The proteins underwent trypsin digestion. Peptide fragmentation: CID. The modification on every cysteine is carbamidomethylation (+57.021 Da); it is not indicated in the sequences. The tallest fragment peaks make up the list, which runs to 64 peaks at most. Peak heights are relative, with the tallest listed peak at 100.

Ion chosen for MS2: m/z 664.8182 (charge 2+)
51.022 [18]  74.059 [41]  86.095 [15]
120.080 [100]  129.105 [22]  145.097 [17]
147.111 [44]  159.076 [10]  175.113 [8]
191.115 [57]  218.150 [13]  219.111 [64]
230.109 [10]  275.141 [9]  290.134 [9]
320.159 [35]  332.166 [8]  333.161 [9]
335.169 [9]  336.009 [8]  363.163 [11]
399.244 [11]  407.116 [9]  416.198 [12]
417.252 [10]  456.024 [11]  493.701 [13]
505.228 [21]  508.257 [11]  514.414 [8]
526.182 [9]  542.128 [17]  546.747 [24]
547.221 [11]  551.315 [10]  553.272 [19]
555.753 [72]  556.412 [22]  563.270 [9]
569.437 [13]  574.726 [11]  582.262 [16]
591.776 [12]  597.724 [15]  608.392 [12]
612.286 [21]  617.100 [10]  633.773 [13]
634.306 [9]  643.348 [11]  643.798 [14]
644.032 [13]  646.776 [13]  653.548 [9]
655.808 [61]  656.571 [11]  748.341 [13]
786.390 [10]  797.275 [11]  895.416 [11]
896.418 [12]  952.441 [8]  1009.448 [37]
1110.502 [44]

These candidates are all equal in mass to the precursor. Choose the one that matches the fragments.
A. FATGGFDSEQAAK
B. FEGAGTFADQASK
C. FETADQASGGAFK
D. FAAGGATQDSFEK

A = FATGGFDSEQAAK. Matches (b and y ions) = 12 for A, 1 for B, 1 for C and 4 for D.

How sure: fairly high
Fragment assignments: {"Imm-T": 74.059, "Imm-F": 120.080, "y1+": 147.111, "int TG": 159.076, "a2+": 191.115, "y2+": 218.150, "b2+": 219.111, "b3+": 320.159, "int TGGF": 363.163, "b5-H2O+": 416.198, "y4+": 417.252, "y10++": 505.228, "y11-H2O++": 546.747, "y11++": 555.753, "b6-H2O+": 563.270, "y12-H2O++": 582.262, "precursor-H2O++": 655.808, "y7+": 748.341, "y8+": 895.416, "y8+ isotope": 896.418, "y9+": 952.441, "y10+": 1009.448, "y11+": 1110.502}